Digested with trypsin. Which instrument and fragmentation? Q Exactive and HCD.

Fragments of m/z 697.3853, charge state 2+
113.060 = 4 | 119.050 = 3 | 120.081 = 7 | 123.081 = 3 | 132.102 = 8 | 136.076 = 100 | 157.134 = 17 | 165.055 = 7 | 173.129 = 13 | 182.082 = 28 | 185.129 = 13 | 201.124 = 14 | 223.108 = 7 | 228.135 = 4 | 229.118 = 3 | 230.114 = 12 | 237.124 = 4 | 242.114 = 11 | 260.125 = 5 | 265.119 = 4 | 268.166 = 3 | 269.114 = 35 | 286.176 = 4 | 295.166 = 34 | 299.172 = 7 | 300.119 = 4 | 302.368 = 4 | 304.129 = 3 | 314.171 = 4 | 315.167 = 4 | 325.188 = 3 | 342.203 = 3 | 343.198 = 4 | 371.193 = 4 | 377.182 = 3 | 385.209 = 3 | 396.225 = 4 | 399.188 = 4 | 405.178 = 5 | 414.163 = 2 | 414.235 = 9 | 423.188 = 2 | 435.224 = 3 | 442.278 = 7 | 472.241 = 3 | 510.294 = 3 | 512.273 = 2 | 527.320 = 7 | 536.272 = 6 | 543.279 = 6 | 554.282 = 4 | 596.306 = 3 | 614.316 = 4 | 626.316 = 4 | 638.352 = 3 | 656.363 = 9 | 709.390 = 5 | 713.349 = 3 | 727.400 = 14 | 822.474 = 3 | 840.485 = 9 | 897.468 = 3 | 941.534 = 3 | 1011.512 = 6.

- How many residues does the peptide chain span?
  13 amino acid residues.

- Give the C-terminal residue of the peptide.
  Leucine or isoleucine [L/I].

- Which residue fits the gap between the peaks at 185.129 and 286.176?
  The residue matching the gap of 101.047 is threonine (T), residue mass 101.048.

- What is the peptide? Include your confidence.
  AITQIEAITGTYL
Match probability: 99%

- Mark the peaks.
  132.102  y1
136.076  imm. Y
157.134  a2
185.129  b2
230.114  int. TQ
237.124  int. TY-CO
242.114  int. TGT-H2O
260.125  int. TGT
265.119  int. TY
268.166  b3-H2O
286.176  b3
295.166  y2
314.171  int. IEA
325.188  int. ITQ-H2O
343.198  int. ITQ
371.193  int. QIE
396.225  b4-H2O
414.235  b4
423.188  int. TGTY
435.224  y4-H2O
472.241  int. TQIE
510.294  b5-NH3
527.320  b5
536.272  y5-H2O
554.282  y5
638.352  b6-H2O
656.363  b6
709.390  b7-H2O
727.400  b7
822.474  b8-H2O
840.485  b8
941.534  b9

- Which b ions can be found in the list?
  b2, b3, b4, b5, b6, b7, b8 and b9.

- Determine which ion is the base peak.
  The signal at m/z 136.076 corresponds to imm. Y, namely the immonium ion of tyrosine.

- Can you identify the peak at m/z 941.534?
  m/z 941.534 is due to b9, that is, the first 9 residues (AITQIEAIT), charge 1+.

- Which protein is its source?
  TolC family protein (JBJ86_13830, A0AAN5T2M9), residues 407 to 419.